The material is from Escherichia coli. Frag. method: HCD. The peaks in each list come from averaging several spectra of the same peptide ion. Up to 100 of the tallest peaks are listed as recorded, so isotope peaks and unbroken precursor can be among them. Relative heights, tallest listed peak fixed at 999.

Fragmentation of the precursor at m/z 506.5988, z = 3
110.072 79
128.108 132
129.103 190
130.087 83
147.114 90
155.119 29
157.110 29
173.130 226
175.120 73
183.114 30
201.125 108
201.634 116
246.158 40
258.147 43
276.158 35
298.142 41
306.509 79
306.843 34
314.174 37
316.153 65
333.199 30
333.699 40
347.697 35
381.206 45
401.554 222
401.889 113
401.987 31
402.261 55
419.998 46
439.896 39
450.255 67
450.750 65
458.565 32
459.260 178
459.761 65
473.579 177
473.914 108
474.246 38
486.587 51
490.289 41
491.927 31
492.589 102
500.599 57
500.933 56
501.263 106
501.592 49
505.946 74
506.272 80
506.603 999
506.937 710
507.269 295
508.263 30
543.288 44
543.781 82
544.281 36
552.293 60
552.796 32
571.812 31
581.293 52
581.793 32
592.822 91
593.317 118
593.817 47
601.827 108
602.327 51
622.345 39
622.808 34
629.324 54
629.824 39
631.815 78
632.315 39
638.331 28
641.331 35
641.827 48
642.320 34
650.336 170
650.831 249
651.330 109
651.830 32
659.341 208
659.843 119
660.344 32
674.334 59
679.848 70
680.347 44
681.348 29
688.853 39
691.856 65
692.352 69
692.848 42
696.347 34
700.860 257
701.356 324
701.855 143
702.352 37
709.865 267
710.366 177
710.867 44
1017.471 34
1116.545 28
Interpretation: VTDVADRFPDRAR (confident)
Mods: none
Molecular formula: C64H104N22O21
Calculated mass: 1516.7746 Da
Matched intensity: 74%
Fragment matches:
157.110  y(1)-18
173.130  a(2)
175.120  y(1)
183.114  b(2)-18
201.125  b(2)
201.634  y(3)(2+)
246.158  y(2)
298.142  b(3)-18
316.153  b(3)
381.206  y(6)(2+)
401.554  y(10)(3+)
401.889  y(10)(3+) isotope
402.261  y(3)
439.896  y(11)(3+)
450.255  y(7)-18(2+)
450.750  y(7)-17(2+)
459.260  y(7)(2+)
459.761  y(7)(2+) isotope
473.579  y(12)(3+)
473.914  y(12)(3+) isotope
474.246  y(12)(3+) 2nd isotope
500.599  precursor-18(3+)
500.933  precursor-18(3+) isotope
501.263  b(9)(2+)
506.603  precursor(3+)
506.937  precursor(3+) isotope
507.269  precursor(3+) 2nd isotope
508.263  y(8)-17(2+)
543.288  y(9)-18(2+)
543.781  y(9)-17(2+)
544.281  y(9)-17(2+) isotope
552.293  y(9)(2+)
552.796  y(9)(2+) isotope
592.822  y(10)-18(2+)
593.317  y(10)-17(2+)
593.817  y(10)-17(2+) isotope
601.827  y(10)(2+)
602.327  y(10)(2+) isotope
650.336  y(11)-18(2+)
650.831  y(11)-17(2+)
651.330  y(11)-17(2+) isotope
651.830  y(11)-17(2+) 2nd isotope
659.341  y(11)(2+)
659.843  y(11)(2+) isotope
660.344  y(11)(2+) 2nd isotope
700.860  y(12)-18(2+)
701.356  y(12)-17(2+)
701.855  y(12)-17(2+) isotope
702.352  y(12)-17(2+) 2nd isotope
709.865  y(12)(2+)
710.366  y(12)(2+) isotope
710.867  y(12)(2+) 2nd isotope
1116.545  b(10)